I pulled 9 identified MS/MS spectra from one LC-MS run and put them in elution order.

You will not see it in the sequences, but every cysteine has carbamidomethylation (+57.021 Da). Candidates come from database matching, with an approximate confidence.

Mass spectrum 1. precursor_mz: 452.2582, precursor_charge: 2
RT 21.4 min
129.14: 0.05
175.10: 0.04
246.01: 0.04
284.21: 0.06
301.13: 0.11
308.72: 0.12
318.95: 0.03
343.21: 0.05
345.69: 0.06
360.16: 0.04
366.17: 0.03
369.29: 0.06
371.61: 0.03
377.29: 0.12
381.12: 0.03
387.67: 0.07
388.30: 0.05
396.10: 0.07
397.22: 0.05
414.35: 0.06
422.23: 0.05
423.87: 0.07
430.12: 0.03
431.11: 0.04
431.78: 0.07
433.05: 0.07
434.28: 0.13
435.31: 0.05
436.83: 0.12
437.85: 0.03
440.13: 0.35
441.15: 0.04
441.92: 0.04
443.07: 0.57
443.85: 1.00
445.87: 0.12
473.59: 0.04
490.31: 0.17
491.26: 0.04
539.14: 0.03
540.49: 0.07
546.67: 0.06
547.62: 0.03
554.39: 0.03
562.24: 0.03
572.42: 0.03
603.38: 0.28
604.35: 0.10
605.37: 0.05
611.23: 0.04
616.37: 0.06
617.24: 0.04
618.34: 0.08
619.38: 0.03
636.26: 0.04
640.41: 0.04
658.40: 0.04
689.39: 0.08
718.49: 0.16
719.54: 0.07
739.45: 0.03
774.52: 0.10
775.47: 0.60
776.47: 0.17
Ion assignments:
mz,ion
175.10,y1
377.29,y3
490.31,y4
603.38,y5
718.49,y6
775.47,y7
301.13,b3
414.35,b4
658.40,b6
360.16,y3-NH3
284.21,b3-NH3
640.41,b6-H2O
443.07,parent-H2O++
491.26,y4 isotope
604.35,y5 isotope
719.54,y6 isotope
776.47,y7 isotope
First choice: KGDILMAR
Match probability: 0.99
Other candidates: nothing close

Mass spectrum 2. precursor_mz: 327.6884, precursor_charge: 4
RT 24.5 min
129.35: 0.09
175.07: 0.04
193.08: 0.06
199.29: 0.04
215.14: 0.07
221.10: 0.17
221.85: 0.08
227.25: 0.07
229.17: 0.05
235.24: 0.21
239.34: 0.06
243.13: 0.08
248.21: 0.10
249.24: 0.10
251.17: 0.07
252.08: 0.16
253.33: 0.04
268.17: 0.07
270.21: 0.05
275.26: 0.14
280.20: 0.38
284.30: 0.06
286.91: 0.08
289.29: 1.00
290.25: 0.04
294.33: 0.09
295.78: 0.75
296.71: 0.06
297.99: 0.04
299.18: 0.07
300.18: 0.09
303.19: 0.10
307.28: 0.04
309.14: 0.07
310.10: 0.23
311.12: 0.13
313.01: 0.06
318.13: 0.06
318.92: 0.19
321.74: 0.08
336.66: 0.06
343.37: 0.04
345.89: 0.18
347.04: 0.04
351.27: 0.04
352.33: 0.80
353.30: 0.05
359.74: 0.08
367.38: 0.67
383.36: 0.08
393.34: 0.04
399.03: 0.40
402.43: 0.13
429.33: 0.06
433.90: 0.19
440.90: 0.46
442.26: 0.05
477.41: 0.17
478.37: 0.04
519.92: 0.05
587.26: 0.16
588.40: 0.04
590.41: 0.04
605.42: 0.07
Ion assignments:
mz,ion
275.26,y2
477.41,y4
590.41,y5
295.78,y5++
352.33,y6++
433.90,y7++
399.03,y10+++
270.21,b2
442.26,b4
605.42,b5
303.19,b5++
359.74,b6++
252.08,b2-H2O
587.26,b5-H2O
294.33,b5-H2O++
478.37,y4 isotope
588.40,b5-H2O isotope
First choice: LRDGYLLSDKK
Match probability: 0.99
Other candidates: nothing close

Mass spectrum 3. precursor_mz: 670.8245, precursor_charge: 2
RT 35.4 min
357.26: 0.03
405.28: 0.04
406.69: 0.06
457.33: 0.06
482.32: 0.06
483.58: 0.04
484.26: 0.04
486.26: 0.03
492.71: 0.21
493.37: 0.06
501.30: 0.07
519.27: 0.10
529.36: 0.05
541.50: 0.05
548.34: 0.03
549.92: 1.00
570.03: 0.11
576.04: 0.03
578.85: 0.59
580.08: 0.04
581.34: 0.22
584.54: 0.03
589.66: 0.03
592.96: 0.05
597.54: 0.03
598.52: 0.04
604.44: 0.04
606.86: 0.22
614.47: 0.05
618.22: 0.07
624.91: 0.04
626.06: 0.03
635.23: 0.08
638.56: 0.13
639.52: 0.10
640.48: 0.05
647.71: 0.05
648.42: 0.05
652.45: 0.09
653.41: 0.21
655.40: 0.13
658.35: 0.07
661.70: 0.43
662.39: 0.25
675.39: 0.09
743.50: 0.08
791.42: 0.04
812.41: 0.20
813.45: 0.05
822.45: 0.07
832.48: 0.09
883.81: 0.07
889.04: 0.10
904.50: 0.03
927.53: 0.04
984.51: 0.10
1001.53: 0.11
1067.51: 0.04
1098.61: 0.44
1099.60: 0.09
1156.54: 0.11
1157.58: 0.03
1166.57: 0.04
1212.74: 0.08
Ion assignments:
mz,ion
405.28,y3
519.27,y4
618.22,y5
675.39,y6
812.41,y7
406.69,y7++
927.53,y8
984.51,y9
492.71,y9++
1156.54,y11
578.85,y11++
357.26,b4
529.36,b6
822.45,b9
1067.51,b11
1166.57,b12
658.35,y6-NH3
648.42,b7-H2O
661.70,parent-H2O++
813.45,y7 isotope
1157.58,y11 isotope
First choice: AIGDGDHGVNMVR
Match probability: 0.99
Other candidates: nothing close

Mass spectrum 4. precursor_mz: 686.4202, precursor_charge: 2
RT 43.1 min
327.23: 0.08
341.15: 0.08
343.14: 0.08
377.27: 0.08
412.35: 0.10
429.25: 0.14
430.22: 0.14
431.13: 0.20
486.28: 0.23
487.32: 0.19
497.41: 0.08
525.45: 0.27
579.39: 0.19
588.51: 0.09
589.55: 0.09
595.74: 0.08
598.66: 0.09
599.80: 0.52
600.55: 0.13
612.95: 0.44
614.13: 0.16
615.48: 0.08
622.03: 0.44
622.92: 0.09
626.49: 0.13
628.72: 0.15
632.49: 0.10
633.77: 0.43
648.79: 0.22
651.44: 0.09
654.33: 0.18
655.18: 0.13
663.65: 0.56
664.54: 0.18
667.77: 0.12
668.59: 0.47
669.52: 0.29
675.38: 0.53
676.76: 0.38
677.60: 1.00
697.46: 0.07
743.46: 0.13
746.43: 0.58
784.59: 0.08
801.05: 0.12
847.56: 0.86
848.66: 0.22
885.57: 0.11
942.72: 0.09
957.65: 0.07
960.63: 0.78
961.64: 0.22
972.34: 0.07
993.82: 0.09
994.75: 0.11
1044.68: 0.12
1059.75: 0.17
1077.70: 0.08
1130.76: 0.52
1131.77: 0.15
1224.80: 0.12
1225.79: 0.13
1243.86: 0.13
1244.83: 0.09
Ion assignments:
mz,ion
430.22,y4
487.32,y5
588.51,y6
675.38,y7
746.43,y8
847.56,y9
960.63,y10
1059.75,y11
1130.76,y12
1243.86,y13
412.35,b4
525.45,b5
626.49,b6
697.46,b7
784.59,b8
885.57,b9
942.72,b10
1225.79,y13-H2O
497.41,a5
677.60,parent-H2O++
848.66,y9 isotope
961.64,y10 isotope
1131.77,y12 isotope
1244.83,y13 isotope
First choice: KIAVLTASTGAAIR
Match probability: 0.99
Other candidates: nothing close

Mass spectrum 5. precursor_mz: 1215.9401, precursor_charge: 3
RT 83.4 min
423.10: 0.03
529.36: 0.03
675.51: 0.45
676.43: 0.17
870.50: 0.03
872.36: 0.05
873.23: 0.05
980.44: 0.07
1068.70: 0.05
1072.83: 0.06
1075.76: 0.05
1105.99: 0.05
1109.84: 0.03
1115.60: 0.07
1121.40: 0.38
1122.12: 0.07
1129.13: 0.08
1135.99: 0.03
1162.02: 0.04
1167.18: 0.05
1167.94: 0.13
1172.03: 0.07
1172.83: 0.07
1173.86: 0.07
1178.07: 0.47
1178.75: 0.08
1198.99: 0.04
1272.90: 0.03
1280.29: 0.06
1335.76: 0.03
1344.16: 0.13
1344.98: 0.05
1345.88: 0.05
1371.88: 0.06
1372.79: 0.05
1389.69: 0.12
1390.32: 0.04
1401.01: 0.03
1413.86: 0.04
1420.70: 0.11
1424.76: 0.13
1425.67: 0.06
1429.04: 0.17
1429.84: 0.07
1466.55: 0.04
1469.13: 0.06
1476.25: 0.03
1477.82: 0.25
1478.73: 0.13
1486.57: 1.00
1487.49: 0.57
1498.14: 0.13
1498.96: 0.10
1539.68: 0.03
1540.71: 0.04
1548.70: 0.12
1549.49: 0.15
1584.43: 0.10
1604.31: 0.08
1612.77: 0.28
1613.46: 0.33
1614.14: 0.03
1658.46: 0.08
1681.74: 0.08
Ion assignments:
mz,ion
675.51,y6
1371.88,y13
1498.14,y27++
1548.70,y28++
1612.77,y30++
423.10,b4
870.50,b9
1429.04,b27++
1486.57,b28++
1540.71,b15-H2O
1129.13,b21-H2O++
676.43,y6 isotope
1372.79,y13 isotope
First choice: DGIHGATFASEELTEESESKRPSVQIGDPFVGKK
Match probability: 0.90
Other candidates: nothing close

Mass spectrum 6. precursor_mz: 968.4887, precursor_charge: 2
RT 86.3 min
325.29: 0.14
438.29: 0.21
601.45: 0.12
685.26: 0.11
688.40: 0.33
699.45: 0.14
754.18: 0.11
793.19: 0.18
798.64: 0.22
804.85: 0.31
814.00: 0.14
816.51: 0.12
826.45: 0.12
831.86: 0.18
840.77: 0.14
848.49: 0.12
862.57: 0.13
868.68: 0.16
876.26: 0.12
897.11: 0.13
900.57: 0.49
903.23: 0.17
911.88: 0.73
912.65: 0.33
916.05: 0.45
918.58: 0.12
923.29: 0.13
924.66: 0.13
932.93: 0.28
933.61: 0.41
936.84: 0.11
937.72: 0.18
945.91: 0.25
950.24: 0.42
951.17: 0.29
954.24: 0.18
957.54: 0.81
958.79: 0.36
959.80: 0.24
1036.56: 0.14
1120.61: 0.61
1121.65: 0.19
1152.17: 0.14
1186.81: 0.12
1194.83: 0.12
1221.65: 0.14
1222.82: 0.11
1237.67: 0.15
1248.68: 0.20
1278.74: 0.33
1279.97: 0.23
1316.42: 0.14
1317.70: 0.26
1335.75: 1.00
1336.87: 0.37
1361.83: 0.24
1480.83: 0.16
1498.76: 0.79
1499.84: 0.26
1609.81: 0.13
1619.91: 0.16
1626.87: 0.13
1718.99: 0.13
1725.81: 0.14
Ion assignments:
mz,ion
688.40,y6
900.57,y8
957.54,y9
1120.61,y10
1221.65,y11
1278.74,y12
1335.75,y13
1498.76,y14
1626.87,y15
814.00,y15++
1725.81,y16
911.88,y17++
438.29,b4
601.45,b5
816.51,b8
1036.56,b10
1248.68,b12
1361.83,b13
1619.91,b15
1718.99,b16
1317.70,y13-H2O
1609.81,y15-NH3
1121.65,y10 isotope
1222.82,y11 isotope
1336.87,y13 isotope
1499.84,y14 isotope
First choice: IPVQYGGTYGPDIEEVAK
Match probability: 0.99
Other candidates: nothing close

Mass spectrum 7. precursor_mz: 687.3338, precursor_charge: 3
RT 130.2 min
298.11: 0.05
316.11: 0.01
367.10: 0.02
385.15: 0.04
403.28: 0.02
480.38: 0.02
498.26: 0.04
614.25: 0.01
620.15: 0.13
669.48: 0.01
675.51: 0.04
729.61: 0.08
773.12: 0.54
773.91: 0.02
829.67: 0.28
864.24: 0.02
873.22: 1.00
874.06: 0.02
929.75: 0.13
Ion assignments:
mz,ion
367.10,y10+++
729.61,y13++
773.12,y14++
829.67,y15++
873.22,y16++
929.75,y17++
620.15,y17+++
316.11,b3
298.11,b3-H2O
498.26,b5-H2O
First choice: DSISISDDELESMIAHAVK
Match probability: 0.90
Other candidates: nothing close

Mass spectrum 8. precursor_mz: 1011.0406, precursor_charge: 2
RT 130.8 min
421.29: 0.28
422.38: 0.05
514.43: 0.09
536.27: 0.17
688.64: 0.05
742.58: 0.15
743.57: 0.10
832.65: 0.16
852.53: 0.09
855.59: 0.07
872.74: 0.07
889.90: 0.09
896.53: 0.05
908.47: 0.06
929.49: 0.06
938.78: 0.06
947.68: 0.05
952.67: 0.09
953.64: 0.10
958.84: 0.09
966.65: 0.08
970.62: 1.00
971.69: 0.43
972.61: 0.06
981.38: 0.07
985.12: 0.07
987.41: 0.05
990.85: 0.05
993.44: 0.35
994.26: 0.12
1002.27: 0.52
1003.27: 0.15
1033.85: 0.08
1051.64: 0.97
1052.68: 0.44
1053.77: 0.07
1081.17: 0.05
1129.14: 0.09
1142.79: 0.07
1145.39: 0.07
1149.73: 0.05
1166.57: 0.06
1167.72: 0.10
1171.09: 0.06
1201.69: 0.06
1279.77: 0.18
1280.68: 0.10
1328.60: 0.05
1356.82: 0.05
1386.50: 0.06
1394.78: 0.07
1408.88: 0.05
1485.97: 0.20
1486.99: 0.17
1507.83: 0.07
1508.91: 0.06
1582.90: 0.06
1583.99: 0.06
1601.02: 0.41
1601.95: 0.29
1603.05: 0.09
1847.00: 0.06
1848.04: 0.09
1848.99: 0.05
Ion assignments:
mz,ion
421.29,y3
536.27,y4
1051.64,y9
1166.57,y10
1279.77,y11
1408.88,y12
1507.83,y13
832.65,y14++
514.43,b4
742.58,b6
855.59,b7
970.62,b8
1356.82,b12
1485.97,b13
1601.02,b14
1847.00,b16
947.68,y8-NH3
1149.73,y10-NH3
952.67,b8-H2O
953.64,b8-NH3
1582.90,b14-H2O
1142.79,a10
1002.27,parent-H2O++
422.38,y3 isotope
971.69,b8 isotope
1052.68,y9 isotope
1280.68,y11 isotope
1486.99,b13 isotope
1508.91,y13 isotope
1601.95,b14 isotope
First choice: FPIRVELDSLSVEDFVR
Match probability: 0.99
Other candidates: nothing close

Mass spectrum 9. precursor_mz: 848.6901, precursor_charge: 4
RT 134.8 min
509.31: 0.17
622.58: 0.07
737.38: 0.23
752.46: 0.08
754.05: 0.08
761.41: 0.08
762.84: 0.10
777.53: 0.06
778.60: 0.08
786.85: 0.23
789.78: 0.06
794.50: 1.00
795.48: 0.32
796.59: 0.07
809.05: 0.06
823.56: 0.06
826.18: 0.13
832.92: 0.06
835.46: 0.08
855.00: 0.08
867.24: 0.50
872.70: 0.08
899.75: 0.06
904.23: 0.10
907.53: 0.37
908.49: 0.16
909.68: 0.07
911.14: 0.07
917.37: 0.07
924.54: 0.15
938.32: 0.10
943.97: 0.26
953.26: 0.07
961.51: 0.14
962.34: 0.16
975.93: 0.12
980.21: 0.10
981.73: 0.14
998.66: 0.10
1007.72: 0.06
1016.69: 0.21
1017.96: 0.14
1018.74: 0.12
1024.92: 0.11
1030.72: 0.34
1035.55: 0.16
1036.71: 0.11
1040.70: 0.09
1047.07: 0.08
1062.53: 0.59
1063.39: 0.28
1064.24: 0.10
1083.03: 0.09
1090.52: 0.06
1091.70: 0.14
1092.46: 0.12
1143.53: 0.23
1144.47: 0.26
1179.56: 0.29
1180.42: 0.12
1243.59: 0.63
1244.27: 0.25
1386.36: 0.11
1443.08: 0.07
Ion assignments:
mz,ion
509.31,y4
737.38,y6
794.50,y7
907.53,y8
1035.55,y9
778.60,b7
835.46,b8
1091.70,b11
1062.53,b20++
1143.53,b21++
1179.56,b22++
867.24,b24+++
1243.59,y22++ or b23++
795.48,y7 isotope
908.49,y8 isotope
1036.71,y9 isotope
First choice: GFVFLDVGANADAKPEHLLQYAQLGDIYAQK
Match probability: 0.90
Other candidates: nothing close

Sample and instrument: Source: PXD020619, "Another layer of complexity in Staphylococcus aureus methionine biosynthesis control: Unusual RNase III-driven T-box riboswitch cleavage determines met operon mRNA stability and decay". The sample derives from Staphylococcus aureus subsp. aureus str. Newman. Conditions of this sample: strain: Newman; material: cells; medium: chemically defined medium without methionine; treatment: methionine addition after methionine deprivation; dose: 10 mM methionine; time: 240 min after methionine addition; method: Orbitrap Elite, label-free. Cleavage enzyme: trypsin. Fragmentation mode: CID. Expect fragment mass errors of up to 0.5 m/z.